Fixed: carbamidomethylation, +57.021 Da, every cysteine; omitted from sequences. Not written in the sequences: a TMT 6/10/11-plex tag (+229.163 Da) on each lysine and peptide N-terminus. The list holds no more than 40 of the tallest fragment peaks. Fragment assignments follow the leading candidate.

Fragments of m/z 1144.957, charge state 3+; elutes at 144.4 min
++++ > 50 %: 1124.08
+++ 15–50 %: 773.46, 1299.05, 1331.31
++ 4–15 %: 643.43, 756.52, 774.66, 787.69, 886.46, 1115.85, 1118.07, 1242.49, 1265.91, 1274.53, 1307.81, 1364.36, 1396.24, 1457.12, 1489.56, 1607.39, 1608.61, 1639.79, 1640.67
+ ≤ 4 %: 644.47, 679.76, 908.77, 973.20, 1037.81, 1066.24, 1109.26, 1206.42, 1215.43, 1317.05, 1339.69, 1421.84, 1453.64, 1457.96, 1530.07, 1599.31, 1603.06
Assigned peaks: {"773.46": "y5", "787.69": "y10^2", "908.77": "y12^2 +LE", "973.20": "y13^2 +E", "1037.81": "y14^2 +E", "1115.85": "y16^2 +GV", "1215.43": "y18^2 +QA", "1396.24": "y21^2 +LM[+15.9949]T", "643.43": "b4", "1274.53": "b19^2", "1242.49": "b10-H2O", "644.47": "b4+i", "774.66": "y5+i"}
Possible identities:
- NIADLM[+15.9949]TQAGVEELESENKIPATQK [almost certain, 99%]
Monoisotopic mass: 3431.8426 Da | Backbone bonds with an ion: 9 of 24 | Protein match: Heat shock factor-binding protein 1 (HSBP1, O75506) | Location: 51-75 | Order taken from the database: N1-D4, L5-T7, Q8-A9, G10-V11, L14-E15, S16-K19, P21-K25

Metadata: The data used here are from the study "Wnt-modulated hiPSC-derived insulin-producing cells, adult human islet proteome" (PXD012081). Taxonomy: Homo sapiens. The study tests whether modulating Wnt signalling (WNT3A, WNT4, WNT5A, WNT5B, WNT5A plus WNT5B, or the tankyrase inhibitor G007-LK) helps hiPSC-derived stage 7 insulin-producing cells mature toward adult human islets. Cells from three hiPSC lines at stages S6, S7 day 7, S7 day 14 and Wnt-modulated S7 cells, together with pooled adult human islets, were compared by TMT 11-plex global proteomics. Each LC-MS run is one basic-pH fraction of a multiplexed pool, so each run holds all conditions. Sample conditions: run type: fraction series; material: hiPSC-derived pancreatic endocrine cells and adult pancreatic islets (mixed in TMT pool); extract: basic pH reversed-phase peptide fraction. For digestion, trypsin was used. Fragmentation was carried out by CID, with Orbitrap Fusion as the instrument. Fragment m/z values are accurate only to about 0.5.